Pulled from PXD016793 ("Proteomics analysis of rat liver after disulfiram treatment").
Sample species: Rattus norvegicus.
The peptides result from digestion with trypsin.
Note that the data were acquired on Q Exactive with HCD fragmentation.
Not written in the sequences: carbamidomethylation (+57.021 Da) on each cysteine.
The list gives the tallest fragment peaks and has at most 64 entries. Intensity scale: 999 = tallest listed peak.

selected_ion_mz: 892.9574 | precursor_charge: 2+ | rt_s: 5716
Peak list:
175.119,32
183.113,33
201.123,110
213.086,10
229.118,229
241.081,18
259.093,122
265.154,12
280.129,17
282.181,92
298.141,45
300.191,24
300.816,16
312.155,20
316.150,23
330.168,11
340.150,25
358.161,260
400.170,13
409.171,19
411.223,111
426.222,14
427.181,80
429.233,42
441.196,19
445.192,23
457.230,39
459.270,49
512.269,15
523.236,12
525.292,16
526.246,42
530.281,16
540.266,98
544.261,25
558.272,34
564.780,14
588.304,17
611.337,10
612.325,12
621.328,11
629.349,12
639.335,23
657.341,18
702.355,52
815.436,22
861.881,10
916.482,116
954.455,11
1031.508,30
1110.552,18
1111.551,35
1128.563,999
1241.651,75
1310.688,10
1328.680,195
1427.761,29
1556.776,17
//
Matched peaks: 175.119 = y1+ +R; 459.270 = y4+ +GQV; 588.304 = y5+ +E; 702.355 = y6+ +N; 815.436 = y7+ +I; 916.482 = y8+ +T; 1031.508 = y9+ +D; 1128.563 = y10+ +P; 564.780 = y10++; 1241.651 = y11+ +L; 621.328 = y11++; 1328.680 = y12+ +S; 1427.761 = y13+ +V; 1556.776 = y14+ +E; 229.118 = b2+ +VE; 358.161 = b3+ +E; 457.230 = b4+ +V; 544.261 = b5+ +S; 657.341 = b6+ +L; 1110.552 = y10-H2O+; 1111.551 = y10-NH3+; 612.325 = y11-H2O++; 1310.688 = y12-H2O+; 340.150 = b3-H2O+; 526.246 = b5-H2O+; 639.335 = b6-H2O+; 201.123 = a2+; 330.168 = a3+; 429.233 = a4+; 629.349 = a6+; 213.086 = int(PD); 241.081 = int(EE-H2O); 259.093 = int(EE); 282.181 = int(VSL-H2O); 298.141 = int(EVS-H2O); 300.191 = int(VSL); 316.150 = int(EVS); 445.192 = int(EEVS)
ID: VEEVSLPDTINEGQVR (99%)
PTMs: none
Error: +2.8 ppm
Cleavages seen: 12 of 15
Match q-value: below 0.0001
Observed mass: 1783.900 Da